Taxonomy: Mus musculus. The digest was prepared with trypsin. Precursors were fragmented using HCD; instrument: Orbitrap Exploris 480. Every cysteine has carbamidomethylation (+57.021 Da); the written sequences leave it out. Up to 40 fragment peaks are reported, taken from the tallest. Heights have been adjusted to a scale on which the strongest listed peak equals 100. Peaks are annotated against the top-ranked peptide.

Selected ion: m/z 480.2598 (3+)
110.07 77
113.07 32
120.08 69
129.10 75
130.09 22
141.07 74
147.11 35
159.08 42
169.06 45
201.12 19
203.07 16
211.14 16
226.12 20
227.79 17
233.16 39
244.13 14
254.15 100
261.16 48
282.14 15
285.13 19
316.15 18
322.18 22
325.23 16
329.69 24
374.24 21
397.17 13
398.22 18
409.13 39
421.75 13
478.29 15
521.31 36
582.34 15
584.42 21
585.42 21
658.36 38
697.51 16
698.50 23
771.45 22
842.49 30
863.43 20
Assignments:
147.11  y_1 +K
261.16  y_2 +N
374.24  y_3 +L
521.31  y_4 +F
658.36  y_5 +H
329.69  y_5 2+
771.45  y_6 +L
842.49  y_7 +A
421.75  y_7 2+
478.29  y_8 2+ +L
169.06  b_2 +D(-h2o)A
282.14  b_3 +L
129.10  y_1-H2O
130.09  y_1-NH3
244.13  y_2-NH3
141.07  a_2
254.15  a_3
201.12  int(LS)
203.07  int(SD)
285.13  int(HF)
316.15  int(LSD)
398.22  int(LHF)
110.07  H immonium
120.08  F immonium
Rank 1: D(-h2o)ALSDLALHFLNK - 85%
Modified residues: dehydration on D1
Calculated mass: 1437.7616 Da
Cleavages seen: 10 of 12
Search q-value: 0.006
Neutral mass: 1437.758 Da